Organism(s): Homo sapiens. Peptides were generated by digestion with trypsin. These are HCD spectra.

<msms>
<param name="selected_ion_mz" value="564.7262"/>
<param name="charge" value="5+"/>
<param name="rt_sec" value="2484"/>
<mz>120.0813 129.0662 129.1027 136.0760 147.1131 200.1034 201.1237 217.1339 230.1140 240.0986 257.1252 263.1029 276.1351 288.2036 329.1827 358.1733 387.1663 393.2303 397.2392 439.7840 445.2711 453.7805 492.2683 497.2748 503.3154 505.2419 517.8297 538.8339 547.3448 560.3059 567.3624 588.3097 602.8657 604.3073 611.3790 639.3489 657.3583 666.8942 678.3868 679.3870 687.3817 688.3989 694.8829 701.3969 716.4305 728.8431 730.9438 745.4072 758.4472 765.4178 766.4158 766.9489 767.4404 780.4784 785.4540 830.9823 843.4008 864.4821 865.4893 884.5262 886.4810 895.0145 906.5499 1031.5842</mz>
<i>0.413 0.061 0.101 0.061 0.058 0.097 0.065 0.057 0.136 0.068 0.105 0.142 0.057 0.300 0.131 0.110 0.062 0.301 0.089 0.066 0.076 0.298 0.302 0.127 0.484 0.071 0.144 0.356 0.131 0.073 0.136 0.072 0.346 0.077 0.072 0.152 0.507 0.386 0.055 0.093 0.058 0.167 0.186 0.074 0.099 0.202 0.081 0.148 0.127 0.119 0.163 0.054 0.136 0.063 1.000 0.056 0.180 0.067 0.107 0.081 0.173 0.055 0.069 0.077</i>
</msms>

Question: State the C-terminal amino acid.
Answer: K = lysine.

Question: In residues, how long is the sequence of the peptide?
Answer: Length: 25 residues.

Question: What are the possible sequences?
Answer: KPRPVSQLVAQQVTQQFVPPTQSKK
Certainty: 0.99
Runners-up: none

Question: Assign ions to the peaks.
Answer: 120.0813 [imm(F)]; 129.1027 [y1-H2O]; 147.1131 [y1]; 200.1034 [internal-AQ]; 201.1237 [internal-VT]; 230.1140 [internal-TQ]; 257.1252 [internal-QQ]; 276.1351 [internal-QF]; 329.1827 [internal-SQL]; 358.1733 [internal-TQQ]; 393.2303 [y7²⁺]; 397.2392 [b7²⁺]; 445.2711 [b8-NH3²⁺]; 453.7805 [b8²⁺]; 503.3154 [b9²⁺]; 505.2419 [internal-TQQF]; 538.8339 [b10²⁺]; 602.8657 [b11²⁺]; 639.3489 [internal-PPTQSK]; 666.8942 [b12²⁺]; 688.3989 [y6]; 694.8829 [y12²⁺]; 716.4305 [b13²⁺]; 758.4472 [b14-NH3²⁺]; 766.9489 [b14²⁺]; 767.4404 [y7-H2O]; 785.4540 [y7]; 830.9823 [b15²⁺]; 865.4893 [y23³⁺]; 884.5262 [y8]; 895.0145 [b16²⁺]; 906.5499 [b8]; 1031.5842 [y9]

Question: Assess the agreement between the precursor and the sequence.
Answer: The error is +4.6 ppm, given a calculated m/z of 564.7236.

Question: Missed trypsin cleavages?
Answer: Yes, 1; the enzyme did not cut after K24.

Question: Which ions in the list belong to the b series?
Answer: b7, b8, b9, b10, b11, b12, b13, b14, b15 and b16.

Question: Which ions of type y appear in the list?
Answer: y1, y6, y7, y8, y9, y12 and y23.